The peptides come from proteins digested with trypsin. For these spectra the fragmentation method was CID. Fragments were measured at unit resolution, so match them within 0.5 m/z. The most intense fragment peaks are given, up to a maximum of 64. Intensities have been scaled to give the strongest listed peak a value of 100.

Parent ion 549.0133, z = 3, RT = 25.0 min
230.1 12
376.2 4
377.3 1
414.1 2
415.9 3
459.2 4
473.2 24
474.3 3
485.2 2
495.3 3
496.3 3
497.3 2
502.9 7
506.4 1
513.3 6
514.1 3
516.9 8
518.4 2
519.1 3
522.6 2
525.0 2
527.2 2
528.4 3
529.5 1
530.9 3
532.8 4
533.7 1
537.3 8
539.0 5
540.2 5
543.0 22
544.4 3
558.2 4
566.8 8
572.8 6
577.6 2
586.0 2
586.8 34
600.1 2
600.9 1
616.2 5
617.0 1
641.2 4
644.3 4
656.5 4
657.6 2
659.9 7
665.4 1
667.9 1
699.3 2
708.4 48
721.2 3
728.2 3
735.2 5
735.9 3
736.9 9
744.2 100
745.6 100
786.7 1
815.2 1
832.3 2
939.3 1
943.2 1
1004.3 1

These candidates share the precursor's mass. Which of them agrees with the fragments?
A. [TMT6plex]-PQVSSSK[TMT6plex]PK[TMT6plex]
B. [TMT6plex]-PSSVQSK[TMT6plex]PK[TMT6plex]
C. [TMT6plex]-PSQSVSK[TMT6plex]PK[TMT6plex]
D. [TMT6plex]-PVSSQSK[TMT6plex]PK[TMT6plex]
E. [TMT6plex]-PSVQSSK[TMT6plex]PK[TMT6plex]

Answer: E, [TMT6plex]-PSVQSSK[TMT6plex]PK[TMT6plex]. How many b and y ions match? 11 for A, 12 for B, 10 for C, 11 for D and 15 for E.

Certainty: 99%
Ion assignments: 376.2 y1 | 377.3 y1 isotope | 414.1 b2 | 415.9 y3++ | 459.2 y4++ | 473.2 y2 | 474.3 y2 isotope | 485.2 a3 | 495.3 b3-H2O | 502.9 y5++ | 513.3 b3 | 543.0 precursor-H2O+++ | 566.8 y6++ | 586.8 b7++ | 641.2 b4 | 659.9 y8++